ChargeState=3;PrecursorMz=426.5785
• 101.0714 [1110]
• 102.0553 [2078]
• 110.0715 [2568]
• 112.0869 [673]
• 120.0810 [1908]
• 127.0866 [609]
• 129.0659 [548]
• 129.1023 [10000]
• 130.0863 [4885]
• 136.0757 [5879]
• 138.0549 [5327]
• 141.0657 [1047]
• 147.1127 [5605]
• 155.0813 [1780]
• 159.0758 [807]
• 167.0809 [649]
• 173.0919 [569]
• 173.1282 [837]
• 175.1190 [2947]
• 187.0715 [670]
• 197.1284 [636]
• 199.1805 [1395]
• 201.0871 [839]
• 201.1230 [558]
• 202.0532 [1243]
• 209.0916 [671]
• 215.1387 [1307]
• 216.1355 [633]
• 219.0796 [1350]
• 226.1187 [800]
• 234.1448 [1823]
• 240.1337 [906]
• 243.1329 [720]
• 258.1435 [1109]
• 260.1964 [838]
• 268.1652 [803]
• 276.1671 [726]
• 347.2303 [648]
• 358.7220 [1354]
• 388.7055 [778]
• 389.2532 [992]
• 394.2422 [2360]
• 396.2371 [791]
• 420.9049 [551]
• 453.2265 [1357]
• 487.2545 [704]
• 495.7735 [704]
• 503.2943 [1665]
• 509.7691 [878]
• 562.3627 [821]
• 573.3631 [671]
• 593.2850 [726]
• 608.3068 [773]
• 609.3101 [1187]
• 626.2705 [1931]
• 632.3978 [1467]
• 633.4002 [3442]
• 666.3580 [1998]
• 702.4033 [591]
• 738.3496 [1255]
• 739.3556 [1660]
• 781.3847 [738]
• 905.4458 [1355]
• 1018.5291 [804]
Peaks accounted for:
- 101.0714: imm(Q)
- 102.0553: imm(E)
- 112.0869: imm(R-17)
- 129.1023: y(1)-18
- 130.0863: y(1)-17
- 136.0757: imm(Y)
- 147.1127: y(1)
- 260.1964: y(2)
- 388.7055: b(6)^2+
- 420.9049: p-17^3+
- 453.2265: b(7)^2+
- 509.7691: b(8)^2+
- 573.3631: y(5)
- 702.4033: y(6)
- 905.4458: b(7)
- 1018.5291: b(8)
Assignment: RKYQEAELLK (99%)
Modified residues: none | Monoisotopic mass: 1276.7139 Da | Precursor mass error: -0.2 ppm | Explained intensity: 38% | Bond coverage: 6 of 9 | From protein: Stathmin-4 (Stmn4, P63042) | Taxon: Mus musculus | Neutral mass: 1276.714 Da

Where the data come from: The sample was sourced from Mus musculus. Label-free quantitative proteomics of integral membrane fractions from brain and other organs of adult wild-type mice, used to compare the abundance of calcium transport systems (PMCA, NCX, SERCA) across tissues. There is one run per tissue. Conditions of this sample: genotype: wild type; material: forebrain; extract: integral membrane fraction (carbonate-extracted); time: adult. Peptides were produced with trypsin as the protease.